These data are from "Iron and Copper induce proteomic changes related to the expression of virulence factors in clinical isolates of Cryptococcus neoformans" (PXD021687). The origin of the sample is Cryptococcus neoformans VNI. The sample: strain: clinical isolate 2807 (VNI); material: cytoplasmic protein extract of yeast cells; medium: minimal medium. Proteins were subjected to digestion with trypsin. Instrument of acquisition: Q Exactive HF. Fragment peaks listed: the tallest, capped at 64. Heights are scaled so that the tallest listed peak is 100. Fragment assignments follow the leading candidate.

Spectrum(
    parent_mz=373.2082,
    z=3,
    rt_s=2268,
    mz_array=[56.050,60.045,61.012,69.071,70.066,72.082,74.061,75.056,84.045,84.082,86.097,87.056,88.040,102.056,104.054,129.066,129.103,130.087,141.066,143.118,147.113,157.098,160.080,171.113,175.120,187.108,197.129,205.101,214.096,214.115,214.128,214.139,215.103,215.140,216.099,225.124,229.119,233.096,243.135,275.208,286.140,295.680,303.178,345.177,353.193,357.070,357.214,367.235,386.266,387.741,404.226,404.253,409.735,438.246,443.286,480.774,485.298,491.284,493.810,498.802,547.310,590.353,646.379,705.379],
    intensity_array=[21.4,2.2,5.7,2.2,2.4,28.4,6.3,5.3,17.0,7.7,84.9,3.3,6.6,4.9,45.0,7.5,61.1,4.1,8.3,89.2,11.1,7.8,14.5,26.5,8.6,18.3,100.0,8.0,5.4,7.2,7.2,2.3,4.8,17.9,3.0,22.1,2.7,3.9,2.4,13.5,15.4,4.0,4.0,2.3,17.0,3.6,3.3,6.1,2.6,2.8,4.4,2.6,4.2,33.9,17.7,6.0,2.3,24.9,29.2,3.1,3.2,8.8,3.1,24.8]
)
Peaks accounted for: 86.10 -> L/I immonium; 129.10 -> y1-18; 438.25 -> y8(2+); 72.08 -> V immonium; 491.28 -> y4; 705.38 -> y6; 225.12 -> b2-18; 215.14 -> a2; 84.05 -> E-18 immonium; 353.19 -> y6(2+); 286.14 -> int GID; 275.21 -> y2; 147.11 -> y1; 590.35 -> y5; 84.08 -> K-17 immonium; 88.04 -> D immonium; 74.06 -> y1(2+); 102.06 -> a1; 409.74 -> y7(2+); 130.09 -> y1-17; 295.68 -> y5(2+); 404.25 -> y3; 243.14 -> b2; 345.18 -> int SEK; 60.05 -> S immonium
Putative peptide: ELGIDVSEKK
Est. probability: 0.99
Mods: none
Formula: C48H84N12O18
Precursor mass error: +0.1 ppm
Intensity explained: 46%
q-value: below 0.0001
Source protein: dTDP-4-dehydrorhamnose reductase (CNAG_03725, J9VII7)
Organism: Cryptococcus neoformans
Neutral mass: 1116.603 Da